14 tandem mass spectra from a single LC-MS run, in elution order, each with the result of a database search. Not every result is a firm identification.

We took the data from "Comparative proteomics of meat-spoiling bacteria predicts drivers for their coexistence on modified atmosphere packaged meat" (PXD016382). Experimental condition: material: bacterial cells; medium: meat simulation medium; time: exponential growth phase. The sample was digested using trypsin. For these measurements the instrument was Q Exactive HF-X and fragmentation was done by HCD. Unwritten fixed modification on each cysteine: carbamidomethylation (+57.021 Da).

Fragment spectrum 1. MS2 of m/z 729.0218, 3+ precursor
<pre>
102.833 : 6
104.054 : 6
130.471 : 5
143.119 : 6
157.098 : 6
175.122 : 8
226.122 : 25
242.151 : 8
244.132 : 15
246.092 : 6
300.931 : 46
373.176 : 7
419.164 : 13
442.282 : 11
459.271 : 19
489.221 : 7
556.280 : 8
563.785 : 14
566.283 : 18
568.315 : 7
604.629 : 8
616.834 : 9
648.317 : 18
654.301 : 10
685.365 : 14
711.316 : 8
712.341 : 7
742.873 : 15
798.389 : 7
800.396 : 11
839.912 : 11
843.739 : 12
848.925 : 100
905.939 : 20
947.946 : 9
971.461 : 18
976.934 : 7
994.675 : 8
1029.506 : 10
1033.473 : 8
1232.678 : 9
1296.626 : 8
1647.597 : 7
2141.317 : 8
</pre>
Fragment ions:
- y1 +R, 175.122
- y4 +PIG, 442.282
- y12++, 568.315
- y13 +P, 1232.678
- y13++, 616.834
- y14++ +H, 685.365
- y15++ +D, 742.873
- y16++ +N[+0.9840], 800.396
- y17++ +P, 848.925
- y18++ +N, 905.939
- y19++ +M, 971.461
- b3 +GSV, 244.132
- b5 +MN, 489.221
- y17-H2O++, 839.912
- b3-H2O, 226.122
- int. MN, 246.092
- Imm-M, 104.054
Interpretation: GSVMNPN[+0.9840]DHPHGGGEGKAPIGR
ID confidence: 0.90
Matched intensity: 50%
Bonds covered: 10 of 21

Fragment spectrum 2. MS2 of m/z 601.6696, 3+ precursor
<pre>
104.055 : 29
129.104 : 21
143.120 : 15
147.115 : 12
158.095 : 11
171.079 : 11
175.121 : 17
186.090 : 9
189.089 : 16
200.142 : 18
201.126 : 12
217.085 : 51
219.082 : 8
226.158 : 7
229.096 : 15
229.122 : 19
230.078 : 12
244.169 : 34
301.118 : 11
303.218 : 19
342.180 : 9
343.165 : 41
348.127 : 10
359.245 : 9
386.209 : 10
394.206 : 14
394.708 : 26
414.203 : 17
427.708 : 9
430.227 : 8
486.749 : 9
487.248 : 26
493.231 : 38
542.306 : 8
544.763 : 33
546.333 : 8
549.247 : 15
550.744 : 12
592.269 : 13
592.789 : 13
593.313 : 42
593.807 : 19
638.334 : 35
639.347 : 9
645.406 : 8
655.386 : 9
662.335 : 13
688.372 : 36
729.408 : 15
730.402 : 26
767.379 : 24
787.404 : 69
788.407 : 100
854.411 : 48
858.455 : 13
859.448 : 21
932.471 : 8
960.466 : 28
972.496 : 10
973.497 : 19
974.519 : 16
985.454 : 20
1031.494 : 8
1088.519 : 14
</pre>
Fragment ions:
- y1 +K, 147.115
- y5, 546.333
- b7, 729.408
- b8 +E, 858.455
- b9 +N, 972.496
- b9++, 486.749
- y4-NH3, 430.227
- b9++ isotope, 487.248
- b9 isotope, 973.497
Interpretation: KGETVTLENGQVVDGKK picked at isotope +1
ID confidence: 0.35

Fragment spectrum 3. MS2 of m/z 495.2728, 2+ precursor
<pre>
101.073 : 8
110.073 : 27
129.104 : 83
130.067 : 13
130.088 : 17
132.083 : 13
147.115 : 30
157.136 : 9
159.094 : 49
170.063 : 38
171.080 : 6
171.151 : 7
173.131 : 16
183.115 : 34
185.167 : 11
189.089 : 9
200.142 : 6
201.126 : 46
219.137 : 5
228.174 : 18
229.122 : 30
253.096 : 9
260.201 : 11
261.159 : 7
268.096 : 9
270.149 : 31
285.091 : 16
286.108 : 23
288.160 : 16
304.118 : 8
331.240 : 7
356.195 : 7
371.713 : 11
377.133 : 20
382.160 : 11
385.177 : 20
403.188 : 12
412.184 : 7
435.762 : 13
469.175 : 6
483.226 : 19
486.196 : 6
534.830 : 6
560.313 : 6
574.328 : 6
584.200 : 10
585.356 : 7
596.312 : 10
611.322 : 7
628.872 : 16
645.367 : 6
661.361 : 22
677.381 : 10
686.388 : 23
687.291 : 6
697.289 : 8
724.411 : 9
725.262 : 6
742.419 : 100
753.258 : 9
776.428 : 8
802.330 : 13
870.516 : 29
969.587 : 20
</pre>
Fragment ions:
- y1 +K, 147.115
- y3 +GG, 261.159
- y6 +AID, 560.313
- y7 +T, 661.361
- y1-NH3, 130.088
- a2, 101.073
Interpretation: GASITAIDGGK
ID confidence: 0.55

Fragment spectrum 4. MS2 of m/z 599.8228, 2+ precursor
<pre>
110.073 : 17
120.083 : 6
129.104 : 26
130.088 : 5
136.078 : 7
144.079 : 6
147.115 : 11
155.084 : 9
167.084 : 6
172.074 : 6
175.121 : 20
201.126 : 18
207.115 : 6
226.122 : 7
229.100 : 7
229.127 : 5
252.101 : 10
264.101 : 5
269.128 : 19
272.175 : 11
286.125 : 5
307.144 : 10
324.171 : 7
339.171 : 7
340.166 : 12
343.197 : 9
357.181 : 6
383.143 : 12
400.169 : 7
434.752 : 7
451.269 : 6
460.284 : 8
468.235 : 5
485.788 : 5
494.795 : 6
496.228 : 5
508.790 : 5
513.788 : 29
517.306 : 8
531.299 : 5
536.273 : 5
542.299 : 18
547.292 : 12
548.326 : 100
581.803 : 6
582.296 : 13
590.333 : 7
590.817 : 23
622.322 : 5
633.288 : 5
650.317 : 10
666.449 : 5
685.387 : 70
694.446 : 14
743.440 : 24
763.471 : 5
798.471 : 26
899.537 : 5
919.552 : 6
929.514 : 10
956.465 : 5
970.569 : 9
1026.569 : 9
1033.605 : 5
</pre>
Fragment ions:
- y1 +R, 175.121
- y3 +YL, 451.269
- y4 +P, 548.326
- y5 +H, 685.387
- y5++, 343.197
- y6 +L, 798.471
- y7 +M, 929.514
- y8 +P, 1026.569
- y8++, 513.788
- y9++ +G, 542.299
- b2 +NG, 172.074
- b3 +P, 269.128
- b4 +M, 400.169
- b6 +LH, 650.317
- y4-NH3, 531.299
- b3-NH3, 252.101
- b4-NH3, 383.143
- b5-NH3, 496.228
- b6-NH3, 633.288
- a2, 144.079
- a6, 622.322
- int. GP, 155.084
- int. GPM, 286.125
- Imm-H, 110.073
- Imm-Y, 136.078
Interpretation: NGPMLHPYLR picked at isotope +1
ID confidence: 0.99
Matched intensity: 56%
Bonds covered: 8 of 9

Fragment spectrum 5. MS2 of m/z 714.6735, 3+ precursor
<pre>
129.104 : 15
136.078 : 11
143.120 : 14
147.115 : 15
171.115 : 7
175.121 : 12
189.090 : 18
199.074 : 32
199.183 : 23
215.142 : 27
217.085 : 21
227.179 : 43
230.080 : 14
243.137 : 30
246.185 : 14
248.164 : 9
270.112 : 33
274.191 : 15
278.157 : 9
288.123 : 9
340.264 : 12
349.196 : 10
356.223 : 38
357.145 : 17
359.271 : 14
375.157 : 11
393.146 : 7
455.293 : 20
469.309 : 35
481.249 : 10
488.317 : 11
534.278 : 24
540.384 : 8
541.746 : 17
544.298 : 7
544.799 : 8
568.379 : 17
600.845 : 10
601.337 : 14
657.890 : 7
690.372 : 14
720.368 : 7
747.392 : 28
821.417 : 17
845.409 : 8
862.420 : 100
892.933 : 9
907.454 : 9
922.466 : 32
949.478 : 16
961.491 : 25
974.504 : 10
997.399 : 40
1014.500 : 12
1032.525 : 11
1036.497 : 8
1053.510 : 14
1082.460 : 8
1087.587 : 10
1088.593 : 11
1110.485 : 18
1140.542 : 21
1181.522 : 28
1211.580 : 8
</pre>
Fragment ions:
- y1 +R, 175.121
- y2 +V, 274.191
- y4 +ME, 534.278
- y6 +GV, 690.372
- y7 +G, 747.392
- y8 +N[+0.9840], 862.420
- y9 +V, 961.491
- y9++, 481.249
- y10 +A, 1032.525
- b9, 997.399
- b10 +I, 1110.485
- b11 +A, 1181.522
- int. N[+0.9840]GG, 230.080
Interpretation: VDSENHEDAIAVN[+0.9840]GGVMEVR
ID confidence: 0.90
Matched intensity: 30%
Bonds covered: 9 of 19

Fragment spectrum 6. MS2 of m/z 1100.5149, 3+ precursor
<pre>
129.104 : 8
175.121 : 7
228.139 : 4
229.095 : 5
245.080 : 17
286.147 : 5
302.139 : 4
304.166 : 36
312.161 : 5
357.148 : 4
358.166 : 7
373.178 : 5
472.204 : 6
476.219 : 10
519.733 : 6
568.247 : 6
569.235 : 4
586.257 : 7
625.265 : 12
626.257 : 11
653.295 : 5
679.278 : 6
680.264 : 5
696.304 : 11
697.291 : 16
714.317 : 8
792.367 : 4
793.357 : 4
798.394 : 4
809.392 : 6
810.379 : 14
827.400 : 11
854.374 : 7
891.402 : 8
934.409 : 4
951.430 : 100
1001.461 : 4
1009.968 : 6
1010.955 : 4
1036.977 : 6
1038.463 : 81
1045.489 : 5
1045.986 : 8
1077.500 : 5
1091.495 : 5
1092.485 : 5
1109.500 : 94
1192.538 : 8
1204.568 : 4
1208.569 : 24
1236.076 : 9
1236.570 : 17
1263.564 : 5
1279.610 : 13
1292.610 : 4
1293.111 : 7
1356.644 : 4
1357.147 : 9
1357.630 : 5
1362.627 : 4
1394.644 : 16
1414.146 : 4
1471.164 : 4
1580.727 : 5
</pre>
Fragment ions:
- y1 +R, 175.121
- y2 +E, 304.166
- y5 +SFD, 653.295
- y7 +SN, 854.374
- y8 +P, 951.430
- y8++, 476.219
- y9 +S, 1038.463
- y9++, 519.733
- y10 +A, 1109.500
- y11 +V, 1208.569
- y12 +A, 1279.610
- y13 +D, 1394.644
- y15 +SV, 1580.727
- y23++, 1236.076
- y24++ +I, 1292.610
- y26++ +GA, 1356.644
- b2 +ED, 245.080
- b3 +I, 358.166
- b5 +NN, 586.257
- b7 +GA, 714.317
- b8 +I, 827.400
- b19++, 1009.968
- b20++ +A, 1045.489
- y8-NH3, 934.409
- y10-H2O, 1091.495
- y10-NH3, 1092.485
- b5-H2O, 568.247
- b6-H2O, 625.265
- b6-NH3, 626.257
- b7-H2O, 696.304
- b7-NH3, 697.291
- b8-H2O, 809.392
- b8-NH3, 810.379
- b19-NH3++, 1001.461
- b20-NH3++, 1036.977
- b27-H2O++, 1357.630
- int. IN, 228.139
- int. NN, 229.095
- int. SVD, 302.139
- int. SVDA, 373.178
- b20++ isotope, 1045.986
- y23++ isotope, 1236.570
- y24++ isotope, 1293.111
- y26++ isotope, 1357.147
Interpretation: EDINNGAISM[+15.9949]NGEKVESVDAVASPSNSFDER picked at isotope +2
ID confidence: 0.90
Alternative assignments: EDINNGAISM[+15.9949]N[+0.9840]GEKVESVDAVASPSNSFDER picked at isotope +1 (0.10)
Matched intensity: 86%
Bonds covered: 16 of 30

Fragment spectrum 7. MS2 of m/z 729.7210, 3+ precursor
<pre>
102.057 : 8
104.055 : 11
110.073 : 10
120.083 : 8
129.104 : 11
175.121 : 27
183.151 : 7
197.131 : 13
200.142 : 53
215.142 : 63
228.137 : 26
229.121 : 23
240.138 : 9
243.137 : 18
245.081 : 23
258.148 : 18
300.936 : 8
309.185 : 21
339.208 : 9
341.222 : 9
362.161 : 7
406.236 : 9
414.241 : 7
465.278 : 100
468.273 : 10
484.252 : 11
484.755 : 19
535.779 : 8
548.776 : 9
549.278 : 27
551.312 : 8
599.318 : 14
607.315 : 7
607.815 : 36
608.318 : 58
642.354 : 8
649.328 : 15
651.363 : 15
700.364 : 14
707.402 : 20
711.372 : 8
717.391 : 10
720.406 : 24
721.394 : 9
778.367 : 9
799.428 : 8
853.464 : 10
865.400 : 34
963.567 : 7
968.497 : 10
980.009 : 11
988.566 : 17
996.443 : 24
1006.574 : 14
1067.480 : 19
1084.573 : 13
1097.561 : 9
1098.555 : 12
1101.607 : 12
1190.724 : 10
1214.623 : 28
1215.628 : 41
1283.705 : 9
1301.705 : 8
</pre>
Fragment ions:
- y4, 406.236
- y6 +DQ, 649.328
- y7 +E, 778.367
- y8 +S, 865.400
- y9 +M, 996.443
- y10 +A, 1067.480
- y19++, 980.009
- b2 +NI, 228.137
- b3 +L, 341.222
- b10, 1006.574
- y1-H2O, 129.104
- b10-H2O, 988.566
- a2, 200.142
- Imm-E, 102.057
- Imm-M, 104.055
- Imm-H, 110.073
Interpretation: NILVLHTGGTIAMSEDQTTGK picked at isotope +1
ID confidence: 0.90
Matched intensity: 25%
Bonds covered: 9 of 20

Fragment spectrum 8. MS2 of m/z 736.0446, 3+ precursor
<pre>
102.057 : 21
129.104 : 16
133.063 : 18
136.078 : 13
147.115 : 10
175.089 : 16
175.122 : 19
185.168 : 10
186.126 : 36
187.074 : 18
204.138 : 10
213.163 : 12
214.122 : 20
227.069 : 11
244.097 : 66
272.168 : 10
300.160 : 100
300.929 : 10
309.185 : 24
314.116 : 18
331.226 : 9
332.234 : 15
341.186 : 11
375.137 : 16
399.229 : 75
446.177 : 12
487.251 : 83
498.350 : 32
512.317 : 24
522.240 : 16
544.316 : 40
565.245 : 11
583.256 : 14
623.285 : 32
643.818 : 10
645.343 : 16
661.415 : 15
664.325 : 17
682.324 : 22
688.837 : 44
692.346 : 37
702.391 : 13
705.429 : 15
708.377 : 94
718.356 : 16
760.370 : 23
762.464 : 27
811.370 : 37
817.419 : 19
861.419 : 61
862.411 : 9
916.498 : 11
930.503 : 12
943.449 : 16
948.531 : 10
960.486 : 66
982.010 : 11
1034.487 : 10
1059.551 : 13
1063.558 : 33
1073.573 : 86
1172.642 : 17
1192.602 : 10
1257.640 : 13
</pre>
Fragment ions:
- y1 +K, 147.115
- y2 +G, 204.138
- y3 +K, 332.234
- y5 +PN[+0.9840], 544.316
- y7 +GT, 702.391
- y8 +D, 817.419
- y9 +L, 930.503
- y10 +E, 1059.551
- y11 +I, 1172.642
- y17++, 916.498
- y18++ +M, 982.010
- b2 +DQ, 244.097
- b3 +M, 375.137
- b4 +A, 446.177
- b9, 1034.487
- y1-H2O, 129.104
- y2-H2O, 186.126
- b2-NH3, 227.069
- Imm-E, 102.057
Interpretation: DQMAIDKTMIELDGTPN[+0.9840]KGK
ID confidence: 0.90
Matched intensity: 22%
Bonds covered: 12 of 19

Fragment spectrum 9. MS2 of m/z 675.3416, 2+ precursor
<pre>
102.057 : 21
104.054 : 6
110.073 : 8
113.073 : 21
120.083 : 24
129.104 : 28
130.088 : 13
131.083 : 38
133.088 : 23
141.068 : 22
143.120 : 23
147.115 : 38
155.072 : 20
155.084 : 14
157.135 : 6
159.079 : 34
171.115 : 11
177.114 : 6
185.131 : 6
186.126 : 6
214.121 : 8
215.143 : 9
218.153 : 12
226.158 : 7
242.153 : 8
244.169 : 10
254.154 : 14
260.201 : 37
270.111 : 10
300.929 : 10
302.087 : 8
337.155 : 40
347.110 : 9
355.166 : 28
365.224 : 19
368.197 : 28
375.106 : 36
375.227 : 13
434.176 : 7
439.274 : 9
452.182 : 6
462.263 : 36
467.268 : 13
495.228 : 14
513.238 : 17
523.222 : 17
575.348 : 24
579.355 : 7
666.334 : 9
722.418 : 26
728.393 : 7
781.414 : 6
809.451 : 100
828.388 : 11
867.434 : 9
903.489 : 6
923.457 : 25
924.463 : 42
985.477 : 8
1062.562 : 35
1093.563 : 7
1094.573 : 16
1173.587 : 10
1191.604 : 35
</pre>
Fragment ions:
- y1 +K, 147.115
- y2 +L, 260.201
- y3 +D, 375.227
- y4 +S, 462.263
- y5 +L, 575.348
- y6 +F, 722.418
- y7 +S, 809.451
- y10 +N[-17.0265]GV, 1062.562
- y11 +E, 1191.604
- b2 +GT, 159.079
- y1-H2O, 129.104
- y1-NH3, 130.088
- y11-H2O, 1173.587
- b2-H2O, 141.068
- b3-H2O, 270.111
- b6-H2O, 523.222
- a2, 131.083
- prec-H2O++, 666.334
- Imm-E, 102.057
- Imm-F, 120.083
Interpretation: GTEN[-17.0265]GVSFLSDLK
ID confidence: 0.70

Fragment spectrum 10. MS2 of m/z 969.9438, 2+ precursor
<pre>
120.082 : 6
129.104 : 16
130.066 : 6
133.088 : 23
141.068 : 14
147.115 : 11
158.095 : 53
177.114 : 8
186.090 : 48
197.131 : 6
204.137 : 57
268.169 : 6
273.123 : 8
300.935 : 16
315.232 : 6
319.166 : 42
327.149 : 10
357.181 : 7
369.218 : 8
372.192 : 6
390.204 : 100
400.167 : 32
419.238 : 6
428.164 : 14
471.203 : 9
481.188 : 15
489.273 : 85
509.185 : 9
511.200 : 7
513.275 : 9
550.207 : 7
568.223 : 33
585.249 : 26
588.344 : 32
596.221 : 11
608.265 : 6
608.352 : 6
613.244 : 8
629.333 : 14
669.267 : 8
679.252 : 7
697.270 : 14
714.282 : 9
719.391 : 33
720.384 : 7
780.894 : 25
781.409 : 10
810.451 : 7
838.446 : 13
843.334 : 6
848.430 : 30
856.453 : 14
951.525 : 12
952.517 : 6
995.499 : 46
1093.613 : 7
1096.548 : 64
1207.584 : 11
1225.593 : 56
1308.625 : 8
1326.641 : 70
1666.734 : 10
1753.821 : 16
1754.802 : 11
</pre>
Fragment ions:
- y1 +K, 147.115
- y2 +G, 204.137
- y3 +D, 319.166
- y4 +A, 390.204
- y5 +V, 489.273
- y6 +V, 588.344
- y7 +M, 719.391
- y8 +E, 848.430
- y9 +F, 995.499
- y10 +T, 1096.548
- y11 +E, 1225.593
- y12 +T, 1326.641
- b2 +NA, 186.090
- b3 +S, 273.123
- b6 +N[-17.0265]GW, 613.244
- b8 +TE, 843.334
- y1-H2O, 129.104
- y4-H2O, 372.192
- y11-H2O, 1207.584
- y12-H2O, 1308.625
- b6-NH3, 596.221
- b7-NH3, 697.270
- a2, 158.095
- a6, 585.249
- int. SN[-17.0265]GW, 428.164
- Imm-F, 120.082
Interpretation: NASN[-17.0265]GWTETFEMVVADGK
ID confidence: 0.70

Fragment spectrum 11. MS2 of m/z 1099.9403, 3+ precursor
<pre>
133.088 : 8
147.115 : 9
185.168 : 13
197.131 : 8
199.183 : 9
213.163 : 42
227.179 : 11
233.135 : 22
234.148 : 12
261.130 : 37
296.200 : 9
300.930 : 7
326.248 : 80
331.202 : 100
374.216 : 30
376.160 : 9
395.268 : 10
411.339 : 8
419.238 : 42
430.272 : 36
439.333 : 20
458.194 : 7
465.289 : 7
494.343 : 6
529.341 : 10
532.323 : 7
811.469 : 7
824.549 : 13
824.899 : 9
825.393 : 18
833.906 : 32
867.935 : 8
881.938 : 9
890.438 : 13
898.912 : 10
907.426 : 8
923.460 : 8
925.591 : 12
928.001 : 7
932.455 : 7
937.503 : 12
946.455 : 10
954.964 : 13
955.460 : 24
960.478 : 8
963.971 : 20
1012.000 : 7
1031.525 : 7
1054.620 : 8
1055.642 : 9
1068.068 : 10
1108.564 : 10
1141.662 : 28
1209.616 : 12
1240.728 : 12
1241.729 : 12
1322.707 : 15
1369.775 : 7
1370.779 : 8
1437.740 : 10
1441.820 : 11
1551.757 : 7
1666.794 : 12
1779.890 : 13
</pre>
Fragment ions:
- y1 +K, 147.115
- y2 +S, 234.148
- y3 +P, 331.202
- y4 +V, 430.272
- y5 +V, 529.341
- y9, 925.591
- b2 +VI, 213.163
- b3 +I, 326.248
- b4 +L, 439.333
- a2, 185.168
- a4, 411.339
- int. PVV, 296.200
- int. PVVV, 395.268
- int. PVVVV, 494.343
Interpretation: VIILPNNKNIFM[+15.9949]AADQAAEVSDTPVVVVPSK picked at isotope +2
ID confidence: 0.50
Alternative assignments: VIILPNNKN[+0.9840]IFM[+15.9949]AADQAAEVSDTPVVVVPSK picked at isotope +1 (0.15); VIILPNN[+0.9840]KNIFM[+15.9949]AADQAAEVSDTPVVVVPSK picked at isotope +1 (0.10); VIILPN[+0.9840]NKNIFM[+15.9949]AADQAAEVSDTPVVVVPSK picked at isotope +1 (0.10)

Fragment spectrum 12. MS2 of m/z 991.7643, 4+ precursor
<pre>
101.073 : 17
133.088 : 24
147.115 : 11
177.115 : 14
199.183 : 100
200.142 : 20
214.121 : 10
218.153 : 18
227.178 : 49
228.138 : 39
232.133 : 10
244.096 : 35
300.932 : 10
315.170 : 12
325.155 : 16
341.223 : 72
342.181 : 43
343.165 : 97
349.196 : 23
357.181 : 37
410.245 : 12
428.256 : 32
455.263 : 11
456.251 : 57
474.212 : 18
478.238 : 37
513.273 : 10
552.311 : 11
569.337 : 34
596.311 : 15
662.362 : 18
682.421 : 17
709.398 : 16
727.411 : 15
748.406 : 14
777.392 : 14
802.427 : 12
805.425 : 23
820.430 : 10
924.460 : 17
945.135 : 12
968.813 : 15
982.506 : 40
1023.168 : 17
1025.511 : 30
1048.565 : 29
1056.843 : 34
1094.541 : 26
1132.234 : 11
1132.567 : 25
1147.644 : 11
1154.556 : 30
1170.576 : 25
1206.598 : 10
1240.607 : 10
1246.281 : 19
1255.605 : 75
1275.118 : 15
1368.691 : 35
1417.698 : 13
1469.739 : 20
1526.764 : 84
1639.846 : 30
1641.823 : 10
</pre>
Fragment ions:
- y7, 802.427
- y9 +FV, 1048.565
- y10 +V, 1147.644
- y13++ +PNH, 748.406
- y14++ +N, 805.425
- y21++, 1206.598
- y22++ +H, 1275.118
- y25+++ +GNI, 945.135
- y26+++ +A, 968.813
- y27+++ +Y, 1023.168
- y28+++ +T, 1056.843
- y29+++ +L, 1094.541
- y30+++ +L, 1132.234
- y31+++ +D, 1170.576
- y33+++ +NL, 1246.281
- b2 +II, 227.178
- b3 +N, 341.223
- b5 +LD, 569.337
- b6 +L, 682.421
- b5-NH3, 552.311
- a2, 199.183
- int. NLD, 343.165
- int. INLD, 456.251
- Imm-Q, 101.073
- y30+++ isotope, 1132.567
Interpretation: IINLDLLTYAGNIHNLDDVMDNPNHVFVQGNITNR picked at isotope +1
ID confidence: 0.60
Alternative assignments: IINLDLLTYAGN[+0.9840]IHNLDDVMDNPNHVFVQGNITNR (0.25)

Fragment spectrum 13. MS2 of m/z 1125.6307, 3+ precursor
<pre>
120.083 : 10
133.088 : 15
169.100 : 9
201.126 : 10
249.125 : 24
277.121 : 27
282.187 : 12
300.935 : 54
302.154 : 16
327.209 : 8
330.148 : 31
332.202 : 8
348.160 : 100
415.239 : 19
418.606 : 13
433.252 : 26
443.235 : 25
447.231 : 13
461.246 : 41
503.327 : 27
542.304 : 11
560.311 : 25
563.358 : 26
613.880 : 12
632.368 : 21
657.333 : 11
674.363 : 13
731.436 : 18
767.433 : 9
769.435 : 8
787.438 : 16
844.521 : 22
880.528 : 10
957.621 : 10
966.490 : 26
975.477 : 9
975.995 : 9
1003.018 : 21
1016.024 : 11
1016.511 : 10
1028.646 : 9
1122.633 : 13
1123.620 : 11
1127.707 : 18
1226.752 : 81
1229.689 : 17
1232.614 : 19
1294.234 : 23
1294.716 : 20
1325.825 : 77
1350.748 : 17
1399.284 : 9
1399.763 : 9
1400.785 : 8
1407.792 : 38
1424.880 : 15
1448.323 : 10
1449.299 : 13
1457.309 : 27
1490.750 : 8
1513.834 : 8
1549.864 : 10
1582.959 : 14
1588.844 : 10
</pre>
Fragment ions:
- y5, 503.327
- y6 +E, 632.368
- y7 +V, 731.436
- y8 +L, 844.521
- y9 +L, 957.621
- y10 +A, 1028.646
- y11++ +P, 563.358
- y12 +T, 1226.752
- y12++, 613.880
- y13 +V, 1325.825
- y14 +V, 1424.880
- y16 +GT, 1582.959
- y21++, 1122.633
- y23++ +TL, 1229.689
- y24++ +E, 1294.234
- y25++ +L, 1350.748
- y26++ +N, 1407.792
- y27++ +V, 1457.309
- y28++ +I, 1513.834
- b2 +EF, 277.121
- b3 +A, 348.160
- b4 +I, 461.246
- b5 +V, 560.311
- b6 +N, 674.363
- b7 +L, 787.438
- b12, 1400.785
- b17++, 975.477
- y26-NH3++, 1399.284
- y27-H2O++, 1448.323
- b3-H2O, 330.148
- b4-H2O, 443.235
- b5-H2O, 542.304
- b6-NH3, 657.333
- b7-H2O, 769.435
- b17-H2O++, 966.490
- b18-H2O++, 1016.024
- b18-NH3++, 1016.511
- a2, 249.125
- a4, 433.252
- int. PA, 169.100
- int. TV, 201.126
- int. PAL, 282.187
- int. IVN, 327.209
- int. FAI, 332.202
- Imm-F, 120.083
Interpretation: EFAIVNLETLNRFEDGTVVTPALLVESGIVK picked at isotope +1
ID confidence: 0.99
Matched intensity: 77%
Bonds covered: 20 of 30

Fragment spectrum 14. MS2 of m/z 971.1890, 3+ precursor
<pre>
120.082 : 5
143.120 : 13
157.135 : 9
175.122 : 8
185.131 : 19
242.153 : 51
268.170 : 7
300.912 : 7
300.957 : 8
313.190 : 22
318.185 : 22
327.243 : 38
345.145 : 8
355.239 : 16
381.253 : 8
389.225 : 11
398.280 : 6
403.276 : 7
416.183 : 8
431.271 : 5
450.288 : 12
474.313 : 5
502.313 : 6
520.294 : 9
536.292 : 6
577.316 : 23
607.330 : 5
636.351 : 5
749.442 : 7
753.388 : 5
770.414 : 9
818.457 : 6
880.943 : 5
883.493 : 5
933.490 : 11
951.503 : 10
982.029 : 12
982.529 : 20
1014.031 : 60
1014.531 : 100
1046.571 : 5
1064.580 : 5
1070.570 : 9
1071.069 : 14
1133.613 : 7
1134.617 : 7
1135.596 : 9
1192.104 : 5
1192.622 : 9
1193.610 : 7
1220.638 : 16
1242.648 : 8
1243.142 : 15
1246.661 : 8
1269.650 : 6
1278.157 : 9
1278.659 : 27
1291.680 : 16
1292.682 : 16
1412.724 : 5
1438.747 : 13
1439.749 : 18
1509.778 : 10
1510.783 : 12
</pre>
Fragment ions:
- y1 +R, 175.122
- y3 +KF, 450.288
- y5 +AD, 636.351
- y6 +I, 749.442
- y8 +SD, 951.503
- y9 +I, 1064.580
- y13, 1412.724
- y19++, 1014.031
- y20++ +I, 1070.570
- y22++ +NE, 1192.104
- y23++ +T, 1242.648
- y24++ +A, 1278.157
- b2 +IA, 185.131
- b3 +G, 242.153
- b4 +I, 355.239
- b8, 770.414
- b9 +I, 883.493
- y8-H2O, 933.490
- y9-H2O, 1046.571
- y19-CH4SO++, 982.029
- y24-NH3++, 1269.650
- b8-NH3, 753.388
- a2, 157.135
- a4, 327.243
- int. IPG, 268.170
- int. AGIA, 313.190
- int. GFI, 318.185
- int. TNE, 345.145
- int. IPGI, 381.253
- int. ATNE, 416.183
- Imm-F, 120.082
- y19-CH4SO++ isotope, 982.529
- y19++ isotope, 1014.531
- y20++ isotope, 1071.069
- y23++ isotope, 1243.142
- y24++ isotope, 1278.659
Interpretation: IAGIATNEIPGILSM[+15.9949]SGGFISDIADKFR picked at isotope +2
ID confidence: 0.85
Alternative assignments: IAGIATNEIP[+15.9949]GILSMSGGFISDIADKFR picked at isotope +2 (0.15)
Matched intensity: 69%
Bonds covered: 14 of 27